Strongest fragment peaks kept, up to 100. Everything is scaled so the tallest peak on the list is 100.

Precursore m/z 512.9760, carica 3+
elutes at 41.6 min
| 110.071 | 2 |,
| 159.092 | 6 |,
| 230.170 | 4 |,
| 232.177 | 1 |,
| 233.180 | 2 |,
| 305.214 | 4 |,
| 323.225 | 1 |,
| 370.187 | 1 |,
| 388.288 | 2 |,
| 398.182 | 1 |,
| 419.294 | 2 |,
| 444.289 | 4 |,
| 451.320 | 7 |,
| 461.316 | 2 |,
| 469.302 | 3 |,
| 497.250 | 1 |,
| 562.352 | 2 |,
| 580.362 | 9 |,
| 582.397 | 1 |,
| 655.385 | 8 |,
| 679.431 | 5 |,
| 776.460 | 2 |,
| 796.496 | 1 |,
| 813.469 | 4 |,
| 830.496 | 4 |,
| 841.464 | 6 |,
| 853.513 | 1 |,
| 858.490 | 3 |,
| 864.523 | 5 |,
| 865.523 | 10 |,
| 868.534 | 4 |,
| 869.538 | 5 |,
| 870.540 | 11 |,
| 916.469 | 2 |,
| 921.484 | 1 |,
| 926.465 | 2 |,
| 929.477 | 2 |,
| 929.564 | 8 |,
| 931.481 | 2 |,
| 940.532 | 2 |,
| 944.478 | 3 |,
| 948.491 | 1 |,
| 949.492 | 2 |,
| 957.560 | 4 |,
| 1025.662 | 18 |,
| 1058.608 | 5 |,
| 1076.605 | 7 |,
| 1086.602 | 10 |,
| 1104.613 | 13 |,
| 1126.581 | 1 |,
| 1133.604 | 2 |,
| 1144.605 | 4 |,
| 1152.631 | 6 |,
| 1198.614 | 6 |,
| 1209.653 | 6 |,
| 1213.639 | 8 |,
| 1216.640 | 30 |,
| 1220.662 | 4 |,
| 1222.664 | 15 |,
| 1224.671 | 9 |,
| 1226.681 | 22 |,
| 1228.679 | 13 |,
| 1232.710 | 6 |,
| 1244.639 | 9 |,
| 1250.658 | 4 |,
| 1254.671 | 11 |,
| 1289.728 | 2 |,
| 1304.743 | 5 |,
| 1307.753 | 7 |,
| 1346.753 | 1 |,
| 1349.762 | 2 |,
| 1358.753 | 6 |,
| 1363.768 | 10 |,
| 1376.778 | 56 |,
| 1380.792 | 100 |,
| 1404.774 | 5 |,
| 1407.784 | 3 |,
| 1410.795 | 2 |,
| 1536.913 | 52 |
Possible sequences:
* (+304.21)-RPGGWVEK(+304.21) (fairly high)
Modified residues: a TMTpro tag on the N-terminus and a TMTpro tag on K8
Molecular formula: C58[13C]14H115N15[15N]4O17
Error: -0.5 ppm
Share of listed intensity explained: 23%
Backbone bonds with an ion: 4 of 7
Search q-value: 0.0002
Residues the ladder does not order: P2-W5
Peak identities: 159.092 [imm(W)] | 305.214 [whole tag] | 451.320 [y1] | 461.316 [b1] | 562.352 [y2-18] | 580.362 [y2] | 655.385 [b4-17] | 679.431 [y3] | 830.496 [a5] | 841.464 [b5-17] | 858.490 [b5] | 929.564 [a6] | 940.532 [b6-17] | 957.560 [b6] | 1058.608 [a7] | 1076.605 [y7] | 1086.602 [b7] | 1536.913 [precursor]

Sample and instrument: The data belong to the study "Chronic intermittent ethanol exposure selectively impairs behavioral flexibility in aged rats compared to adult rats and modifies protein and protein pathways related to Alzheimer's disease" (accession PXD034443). Biological source: Rattus norvegicus. Conditions of this sample: material: hippocampus; time: young adult (8 weeks old at start); tmt mix: ethanol gavage and water gavage rats; fraction: 11. Digestion enzyme: trypsin. Instrument of acquisition: Q Exactive HF.